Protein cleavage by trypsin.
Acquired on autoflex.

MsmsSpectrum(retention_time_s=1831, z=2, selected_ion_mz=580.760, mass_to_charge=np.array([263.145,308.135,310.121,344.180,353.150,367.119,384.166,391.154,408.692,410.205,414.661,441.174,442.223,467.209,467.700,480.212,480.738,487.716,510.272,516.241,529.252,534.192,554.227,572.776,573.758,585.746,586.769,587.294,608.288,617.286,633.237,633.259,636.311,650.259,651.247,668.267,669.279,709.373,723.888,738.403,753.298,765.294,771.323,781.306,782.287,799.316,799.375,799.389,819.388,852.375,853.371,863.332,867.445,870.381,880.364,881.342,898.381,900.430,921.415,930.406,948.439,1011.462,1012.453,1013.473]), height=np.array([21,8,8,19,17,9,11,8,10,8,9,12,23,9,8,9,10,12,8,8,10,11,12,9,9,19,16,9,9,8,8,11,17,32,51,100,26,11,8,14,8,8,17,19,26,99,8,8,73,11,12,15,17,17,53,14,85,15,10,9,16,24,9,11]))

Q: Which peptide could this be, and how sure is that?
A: QHSNSNMVIM
Certainty: 0.99
Alternative assignments: none in contention

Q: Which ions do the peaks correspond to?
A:
263.145,y(2)+
353.150,b(3)+
391.154,b(7)-H2O++
441.174,b(8)-NH3++
467.209,b(4)+
554.227,b(5)+
650.259,b(6)-H2O+
651.247,b(6)-NH3+
668.267,b(6)+
771.323,a(7)+
781.306,b(7)-H2O+
782.287,b(7)-NH3+
799.316,b(7)+
870.381,a(8)+
880.364,b(8)-H2O+
881.342,b(8)-NH3+
898.381,b(8)+
1011.462,b(9)+